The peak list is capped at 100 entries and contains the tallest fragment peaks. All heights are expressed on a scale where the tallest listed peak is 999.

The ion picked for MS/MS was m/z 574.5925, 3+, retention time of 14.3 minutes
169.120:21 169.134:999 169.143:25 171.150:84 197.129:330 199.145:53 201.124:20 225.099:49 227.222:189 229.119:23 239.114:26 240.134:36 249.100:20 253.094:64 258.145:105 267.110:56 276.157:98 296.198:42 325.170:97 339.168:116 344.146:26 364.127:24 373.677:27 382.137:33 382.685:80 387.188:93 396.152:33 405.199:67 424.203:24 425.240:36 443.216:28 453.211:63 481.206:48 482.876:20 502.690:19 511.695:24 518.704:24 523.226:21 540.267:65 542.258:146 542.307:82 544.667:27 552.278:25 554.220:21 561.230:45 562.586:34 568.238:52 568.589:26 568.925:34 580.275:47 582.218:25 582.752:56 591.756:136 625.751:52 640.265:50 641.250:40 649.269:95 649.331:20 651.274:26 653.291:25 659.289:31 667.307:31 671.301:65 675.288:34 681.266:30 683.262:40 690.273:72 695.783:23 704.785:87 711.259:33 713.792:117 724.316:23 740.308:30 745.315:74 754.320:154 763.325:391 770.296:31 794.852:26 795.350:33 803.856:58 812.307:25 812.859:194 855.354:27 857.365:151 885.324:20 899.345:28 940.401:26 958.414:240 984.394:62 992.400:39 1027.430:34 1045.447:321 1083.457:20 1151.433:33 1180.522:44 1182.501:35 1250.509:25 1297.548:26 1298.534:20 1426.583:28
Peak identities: 276.16 (y2), 405.20 (y3), 542.26 (y4), 671.30 (y5), 857.37 (y7), 958.41 (y8), 1045.45 (y9), 523.23 (y9^2), 1182.50 (y10), 591.76 (y10^2), 649.27 (y11^2), 1426.58 (y12), 713.79 (y12^2), 763.33 (y13^2), 812.86 (y14^2), 197.13 (b2), 296.20 (b3), 425.24 (b4), 540.27 (b5), 339.17 (b6^2), 382.69 (b7^2), 1180.52 (b11), 659.29 (b12^2), 258.15 (y2-H2O), 387.19 (y3-H2O), 653.29 (y5-H2O), 940.40 (y8-H2O), 1027.43 (y9-H2O), 582.75 (y10-H2O^2), 640.27 (y11-H2O^2), 704.79 (y12-H2O^2), 754.32 (y13-H2O^2), 803.86 (y14-H2O^2), 373.68 (b7-H2O^2), 424.20 (b8-H2O^2), 169.13 (a2), 568.59 (precursor-H2O^3), 171.15 (internal-VV-CO), 199.15 (internal-VV), 201.12 (internal-VE-CO), 225.10 (internal-HS), 229.12 (internal-VE), 239.11 (internal-EH-CO), 249.10 (internal-EH-H2O), 253.09 (internal-DH), 267.11 (internal-EH), 344.15 (internal-VED), 364.13 (internal-EDH-H2O), 382.14 (internal-EDH), 396.15 (internal-EEH), 443.22 (internal-VVED), 481.21 (internal-VEDH), 568.93 (precursor-H2O^3 isotope)
Match: PVVEDHSTGEEHEEK
Probability correct: 99%
Modifications: none; Molecular formula: C71H108N20O30; Theoretical neutral mass: 1720.7540 Da; Precursor mass error: +1.0 ppm; Share of listed intensity explained: 74%; Backbone bonds with an ion: 12 of 14; Organism: Danio rerio; Precursor neutral mass: 1720.756 Da; Stretches of unproven order: G9-E10, E14-K15

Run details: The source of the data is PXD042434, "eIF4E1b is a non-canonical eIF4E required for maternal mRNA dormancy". The sample is from Danio rerio. Digestion of the proteins employed trypsin. Ion dissociation was performed by HCD.